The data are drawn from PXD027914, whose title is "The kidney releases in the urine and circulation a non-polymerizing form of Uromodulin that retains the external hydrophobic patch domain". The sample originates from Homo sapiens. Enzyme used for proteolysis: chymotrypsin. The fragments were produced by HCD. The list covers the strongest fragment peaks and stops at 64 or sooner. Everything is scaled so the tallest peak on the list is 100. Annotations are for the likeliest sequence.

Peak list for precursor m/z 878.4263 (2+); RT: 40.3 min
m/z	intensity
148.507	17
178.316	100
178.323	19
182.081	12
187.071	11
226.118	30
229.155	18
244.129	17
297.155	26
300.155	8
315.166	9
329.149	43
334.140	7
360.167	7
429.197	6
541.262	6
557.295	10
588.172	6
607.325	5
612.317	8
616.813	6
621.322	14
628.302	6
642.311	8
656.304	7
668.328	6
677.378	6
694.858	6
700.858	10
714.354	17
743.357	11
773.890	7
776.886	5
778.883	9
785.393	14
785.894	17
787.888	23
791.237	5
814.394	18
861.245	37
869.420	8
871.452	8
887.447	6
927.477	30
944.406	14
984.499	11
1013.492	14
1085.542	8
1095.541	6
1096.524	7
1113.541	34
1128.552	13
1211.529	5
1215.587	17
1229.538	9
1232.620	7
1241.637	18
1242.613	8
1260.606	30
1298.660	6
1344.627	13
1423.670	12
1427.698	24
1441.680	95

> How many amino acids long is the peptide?
It has 15 residues.

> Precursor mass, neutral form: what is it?
The calculation (m/z − 1.00728) × 2 returns 1754.838 Da.

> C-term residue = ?
Tyrosine (Y).

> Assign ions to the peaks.
y1 182.081, b2 187.071, internal-DK 244.129, b3-H2O 297.155, internal-LGE 300.155, b3 315.166, y2 329.149, internal-GEF 334.140, internal-PETT 429.197, b5 541.262, internal-PETTK 557.295, b11-H2O^2+ 612.317, b11^2+ 621.322, y5 628.302, b6 642.311, b13^2+ 714.354, b7 743.357, y13-NH3^2+ 776.886, b14-H2O^2+ 778.883, y13^2+ 785.393, y13^2+ 13C 785.894, b14^2+ 787.888, precursor-H2O^2+ 869.420, b8 871.452, y8 1013.492, y9-H2O 1096.524, b10 1128.552, y10 1215.587, b11 1241.637, b12 1298.660, y11 1344.627, y12-H2O 1423.670, b13 1427.698, y12 1441.680

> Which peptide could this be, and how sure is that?
* ADKPETTKEQLGEFY (firm, 99%)